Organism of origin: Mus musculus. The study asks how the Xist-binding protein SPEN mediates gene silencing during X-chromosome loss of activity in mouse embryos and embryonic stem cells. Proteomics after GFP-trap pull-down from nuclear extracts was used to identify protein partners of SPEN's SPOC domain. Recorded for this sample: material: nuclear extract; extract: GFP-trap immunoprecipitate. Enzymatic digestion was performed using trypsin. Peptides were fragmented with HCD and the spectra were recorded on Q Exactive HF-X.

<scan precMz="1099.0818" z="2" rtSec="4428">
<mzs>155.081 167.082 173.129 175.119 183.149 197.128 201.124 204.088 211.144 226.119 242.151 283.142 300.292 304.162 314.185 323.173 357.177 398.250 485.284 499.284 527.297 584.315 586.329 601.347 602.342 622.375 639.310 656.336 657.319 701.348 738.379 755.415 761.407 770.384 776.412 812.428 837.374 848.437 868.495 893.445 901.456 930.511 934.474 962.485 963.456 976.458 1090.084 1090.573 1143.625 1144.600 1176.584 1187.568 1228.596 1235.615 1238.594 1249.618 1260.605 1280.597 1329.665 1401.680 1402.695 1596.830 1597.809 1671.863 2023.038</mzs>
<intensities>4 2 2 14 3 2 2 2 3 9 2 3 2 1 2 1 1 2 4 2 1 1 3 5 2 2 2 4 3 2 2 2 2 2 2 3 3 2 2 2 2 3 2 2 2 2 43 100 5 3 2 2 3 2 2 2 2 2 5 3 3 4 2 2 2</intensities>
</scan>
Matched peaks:
LS-CO internal 173.129
y1 175.119
LS internal 201.124
b2 242.151
y3-NH3 314.185
VEQ internal 357.177
b3 398.250
b4 527.297
b10^2+ 584.315
y6 601.347
b5-NH3 639.310
b5 656.336
b6-NH3 738.379
b6 755.415
y8-NH3 812.428
b7 868.495
b18^2+ 962.485
precursor-H2O^2+ 1090.084
precursor-NH3^2+ 1090.573
y11 1143.625
y13 1329.665
b14 1596.830
b19 2023.038
Shortlist: {"QLREEVLGELSNVEQAAGVR": "confident, 99%"}
Modified residues: none | Chemical formula: C92H157N29O33 | Intensity explained: 67% | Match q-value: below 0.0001 | Protein match: Twinkle mtDNA helicase (Twnk, Q8CIW5) | Protein's organism: Mus musculus | Observed mass: 2196.149 Da | Stretches of unproven order: Q1-L2, G8-E9, S11-E14, Q15-G18